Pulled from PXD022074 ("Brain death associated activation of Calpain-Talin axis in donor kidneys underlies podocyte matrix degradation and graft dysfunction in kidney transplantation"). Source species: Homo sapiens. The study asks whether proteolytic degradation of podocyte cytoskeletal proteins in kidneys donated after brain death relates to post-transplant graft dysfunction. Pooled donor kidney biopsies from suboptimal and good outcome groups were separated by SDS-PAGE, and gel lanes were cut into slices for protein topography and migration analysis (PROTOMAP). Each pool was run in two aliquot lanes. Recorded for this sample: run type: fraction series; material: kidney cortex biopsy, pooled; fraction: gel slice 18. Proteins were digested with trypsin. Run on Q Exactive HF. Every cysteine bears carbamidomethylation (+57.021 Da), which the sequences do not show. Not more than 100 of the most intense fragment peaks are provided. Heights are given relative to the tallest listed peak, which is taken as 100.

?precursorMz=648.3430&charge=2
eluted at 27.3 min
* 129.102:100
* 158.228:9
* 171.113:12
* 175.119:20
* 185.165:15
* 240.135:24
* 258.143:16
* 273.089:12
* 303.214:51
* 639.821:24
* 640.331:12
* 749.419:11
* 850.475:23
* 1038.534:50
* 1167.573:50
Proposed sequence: KEGMTAFVEKR
Est. probability: 99%
Modifications: none | Molecular formula: C56H94N16O17S | Error: +0.8 ppm | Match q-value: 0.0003 | Protein match: Enoyl-CoA hydratase, mitochondrial (ECHS1, P30084) | Location: 273-283 | Order not fixed by the main ion series: G3-M4, A6-E9
Peak labels:
303.214 y2
1038.534 y9
1167.573 y10
639.821 precursor-NH3++
240.135 b2-H2O
850.475 y7
175.119 y1
258.143 b2
749.419 y6